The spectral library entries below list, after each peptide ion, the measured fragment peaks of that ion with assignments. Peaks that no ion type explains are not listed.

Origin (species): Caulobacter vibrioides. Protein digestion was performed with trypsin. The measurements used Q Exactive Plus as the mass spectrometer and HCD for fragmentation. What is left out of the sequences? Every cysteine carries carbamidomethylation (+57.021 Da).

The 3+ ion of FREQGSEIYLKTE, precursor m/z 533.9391
```text
* 120.081:40 imm. F
* 136.076:72 imm. Y
* 242.186:30 int(LK)
* 249.159:12 int(IY-CO)
* 277.154:18 int(IY)
* 377.203:52 y3
* 490.285:35 y4
* 618.300:11 b5
* 653.348:41 y5
* 705.330:27 b6
* 806.378:38 a7
* 834.374:100 b7
```
Reliability: high, 99%